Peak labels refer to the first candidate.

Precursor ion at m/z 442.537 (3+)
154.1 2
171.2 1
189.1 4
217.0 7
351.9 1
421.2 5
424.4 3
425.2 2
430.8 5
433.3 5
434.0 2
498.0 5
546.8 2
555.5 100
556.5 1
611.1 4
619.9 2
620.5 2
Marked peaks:
mz,ion
498.0,y8^2
555.5,y9^2 +D
619.9,y10^2 +E
217.0,b2 +SE
424.4,y7-H2O^2
189.1,a2
Call: SEDEYGEKVNR
Assignment confidence: 99%
Monoisotopic mass: 1324.5895 Da | Backbone bonds with an ion: 3 of 10 | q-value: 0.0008 | Neutral mass: 1324.589 Da | Stretches of unproven order: E4-R11

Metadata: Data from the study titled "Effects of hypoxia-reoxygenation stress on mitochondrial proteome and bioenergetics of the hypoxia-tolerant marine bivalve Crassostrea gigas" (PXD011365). Biological source: Magallana gigas. Sample details: material: gill mitochondria. The protease here was trypsin. MS/MS fragmentation: CID. Fragment tolerance: 0.5 m/z.